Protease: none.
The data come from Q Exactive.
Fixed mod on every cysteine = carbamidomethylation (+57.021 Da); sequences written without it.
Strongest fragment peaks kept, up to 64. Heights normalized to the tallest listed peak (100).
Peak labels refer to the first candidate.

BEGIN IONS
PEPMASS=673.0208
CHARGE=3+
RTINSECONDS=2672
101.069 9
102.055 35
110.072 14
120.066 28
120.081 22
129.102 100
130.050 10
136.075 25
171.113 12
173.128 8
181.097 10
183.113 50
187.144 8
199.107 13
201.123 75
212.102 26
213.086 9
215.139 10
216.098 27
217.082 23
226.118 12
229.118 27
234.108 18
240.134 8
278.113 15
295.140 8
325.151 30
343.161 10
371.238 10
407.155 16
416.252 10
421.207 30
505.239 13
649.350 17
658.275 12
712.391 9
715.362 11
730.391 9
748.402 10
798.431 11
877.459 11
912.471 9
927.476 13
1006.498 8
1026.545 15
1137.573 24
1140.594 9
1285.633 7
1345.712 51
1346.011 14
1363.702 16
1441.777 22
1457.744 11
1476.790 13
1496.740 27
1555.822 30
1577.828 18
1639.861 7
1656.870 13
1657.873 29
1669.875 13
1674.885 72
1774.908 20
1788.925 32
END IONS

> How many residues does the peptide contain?
19 residues long.

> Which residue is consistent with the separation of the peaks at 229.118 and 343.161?
A gap of 114.043 fits asparagine (N), residue mass 114.043.

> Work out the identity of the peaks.
102.06 a1, 120.07 y1, 171.11 LG internal, 181.10 PT-H2O internal, 187.14 TL-CO internal, 199.11 PT internal, 201.12 a2, 212.10 NP internal, 215.14 TL internal, 216.10 y2-H2O, 217.08 y2-NH3, 229.12 b2, 234.11 y2, 325.15 b3-H2O, 343.16 b3, 416.25 VKST internal, 649.35 y6, 730.39 y14-NH3++, 877.46 y8, 1006.50 y9, 1140.59 b11, 1363.70 y13, 1476.79 y14, 1577.83 y15, 1656.87 y16-H2O, 1657.87 y16-NH3, 1674.89 y16, 1788.93 y17

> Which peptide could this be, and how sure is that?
{"EVNPTLGKTAEEVKSTVNT": "99%"}

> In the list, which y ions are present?
y1, y2, y6, y8, y9, y13, y14, y15, y16 and y17.

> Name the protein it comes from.
Arginase-1 (Arg1, Q61176), residues 277 to 295.

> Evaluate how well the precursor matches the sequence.
The calculated m/z equals 673.0198; accordingly, the error equals +1.5 ppm.

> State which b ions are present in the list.
b2, b3 and b11.